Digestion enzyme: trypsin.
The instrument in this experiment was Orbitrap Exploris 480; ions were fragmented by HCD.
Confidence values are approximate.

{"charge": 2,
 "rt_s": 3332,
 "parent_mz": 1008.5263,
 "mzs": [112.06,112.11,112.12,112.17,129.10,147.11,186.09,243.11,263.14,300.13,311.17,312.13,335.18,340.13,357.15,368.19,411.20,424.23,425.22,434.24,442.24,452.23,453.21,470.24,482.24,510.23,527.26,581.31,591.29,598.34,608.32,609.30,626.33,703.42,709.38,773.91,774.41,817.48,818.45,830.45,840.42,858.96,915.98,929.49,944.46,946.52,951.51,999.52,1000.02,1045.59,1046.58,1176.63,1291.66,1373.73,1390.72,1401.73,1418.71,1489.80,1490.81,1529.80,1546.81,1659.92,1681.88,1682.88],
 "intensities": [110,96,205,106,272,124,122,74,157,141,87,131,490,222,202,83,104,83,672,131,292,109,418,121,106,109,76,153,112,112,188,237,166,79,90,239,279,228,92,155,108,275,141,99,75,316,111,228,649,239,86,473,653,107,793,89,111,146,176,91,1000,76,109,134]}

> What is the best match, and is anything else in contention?
GGANGIGVVDMVENRLVGMK
Posterior probability: 0.99

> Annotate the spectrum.
m/z 147.11: y1
m/z 335.18: y3
m/z 434.24: y4
m/z 703.42: y6
m/z 817.48: y7
m/z 946.52: y8
m/z 1045.59: y9
m/z 1176.63: y10
m/z 1291.66: y11
m/z 1390.72: y12
m/z 1489.80: y13
m/z 1546.81: y14
m/z 773.91: y14(2+)
m/z 1659.92: y15
m/z 830.45: y15(2+)
m/z 858.96: y16(2+)
m/z 915.98: y17(2+)
m/z 951.51: y18(2+)
m/z 186.09: b3
m/z 300.13: b4
m/z 357.15: b5
m/z 470.24: b6
m/z 527.26: b7
m/z 626.33: b8
m/z 840.42: b10
m/z 1681.88: b17
m/z 129.10: y1-H2O
m/z 929.49: y8-NH3
m/z 1529.80: y14-NH3
m/z 340.13: b5-NH3
m/z 452.23: b6-H2O
m/z 453.21: b6-NH3
m/z 510.23: b7-NH3
m/z 608.32: b8-H2O
m/z 609.30: b8-NH3
m/z 442.24: a6
m/z 598.34: a8
m/z 999.52: p-H2O(2+)
m/z 1000.02: p-NH3(2+)
m/z 774.41: y14(2+) 13C
m/z 1490.81: y13 13C
m/z 1682.88: b17 13C

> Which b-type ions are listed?
b3, b4, b5, b6, b7, b8, b10 and b17.

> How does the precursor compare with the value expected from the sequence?
Error in ppm: +4.4 (calculated m/z 1008.5219).

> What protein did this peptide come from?
Argininosuccinate synthase (argG, A0A1M6J1U4, Desulfofundulus thermosubterraneus), residues 247 to 266.